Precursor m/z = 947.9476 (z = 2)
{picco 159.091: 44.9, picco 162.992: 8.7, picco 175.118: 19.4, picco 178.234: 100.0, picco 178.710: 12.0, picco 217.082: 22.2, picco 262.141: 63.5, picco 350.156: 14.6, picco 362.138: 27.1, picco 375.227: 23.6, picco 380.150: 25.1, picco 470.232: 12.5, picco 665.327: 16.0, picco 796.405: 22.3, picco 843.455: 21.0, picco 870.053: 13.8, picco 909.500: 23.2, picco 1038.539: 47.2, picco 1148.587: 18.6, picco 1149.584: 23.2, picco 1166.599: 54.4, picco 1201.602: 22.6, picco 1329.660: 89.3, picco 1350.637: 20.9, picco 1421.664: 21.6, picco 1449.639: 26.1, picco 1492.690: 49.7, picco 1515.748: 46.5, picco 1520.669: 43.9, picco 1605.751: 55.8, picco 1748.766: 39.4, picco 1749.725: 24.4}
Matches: unidentified
Precursor neutral mass: 1893.881 Da

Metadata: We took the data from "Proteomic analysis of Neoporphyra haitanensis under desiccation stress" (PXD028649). The sample is from Pyropia haitanensis. Sample details: material: thalli; treatment: desiccation to 5% relative water content. Enzymatic digestion was performed using trypsin. Acquisition details: instrument Orbitrap Fusion Lumos, fragmentation HCD.